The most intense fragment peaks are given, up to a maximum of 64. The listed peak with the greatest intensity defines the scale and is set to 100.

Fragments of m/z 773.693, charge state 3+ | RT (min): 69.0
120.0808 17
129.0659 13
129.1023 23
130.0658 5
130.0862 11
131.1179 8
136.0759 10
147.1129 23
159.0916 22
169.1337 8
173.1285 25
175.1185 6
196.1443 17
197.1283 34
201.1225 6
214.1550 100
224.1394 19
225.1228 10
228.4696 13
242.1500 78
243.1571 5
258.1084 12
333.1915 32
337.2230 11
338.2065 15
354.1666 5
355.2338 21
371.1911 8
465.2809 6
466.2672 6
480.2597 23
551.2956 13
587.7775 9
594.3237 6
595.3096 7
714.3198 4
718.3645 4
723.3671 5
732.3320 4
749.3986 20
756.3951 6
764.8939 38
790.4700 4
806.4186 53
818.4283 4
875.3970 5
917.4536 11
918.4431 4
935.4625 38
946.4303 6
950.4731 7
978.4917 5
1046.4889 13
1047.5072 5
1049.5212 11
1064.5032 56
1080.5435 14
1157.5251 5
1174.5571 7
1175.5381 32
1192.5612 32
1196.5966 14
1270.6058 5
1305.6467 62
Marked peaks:
| m/z | ion |
|---|---|
| 147.1129 | y(1) |
| 875.3970 | y(7) |
| 946.4303 | y(8) |
| 201.1225 | b(2) |
| 129.1023 | y(1)-H2O |
| 130.0862 | y(1)-NH3 |
| 714.3198 | b(14)-NH3^2 |
| 173.1285 | a(2) |
| 120.0808 | immonium F |
| 136.0759 | immonium Y |
Possible sequences: {"SLGEQMGIKENDAACYIDSFK": 0.60}
Measured neutral mass: 2318.057 Da
Further peaks fit a co-eluting peptide: QILQEEGPTAFWK (2+, m/z 773.90): b(2) 242.1500, y(2) 333.1915, b(3) 355.2338, y(3) 480.2597, y(4) 551.2956, y(6) 749.3986, y(7) 806.4186, y(8) 935.4625, y(9) 1064.5032, y(10) 1192.5612, y(11) 1305.6467

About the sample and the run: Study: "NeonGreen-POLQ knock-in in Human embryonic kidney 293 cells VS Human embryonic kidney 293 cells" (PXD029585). Origin (species): Homo sapiens. Nuclear extracts (5 mg) immunoprecipitated with mNeonGreen-Trap magnetic agarose beads, on-bead trypsin/LysC digestion, C18 StageTip desalting; label-free nanoLC-MS/MS on Orbitrap Exploris 480. Recorded for this sample: strain: HEK-293T; material: nuclear extract; extract: mNeonGreen-Trap immunoprecipitation. Digest: trypsin. Instrument: Orbitrap Exploris 480; fragmentation: HCD.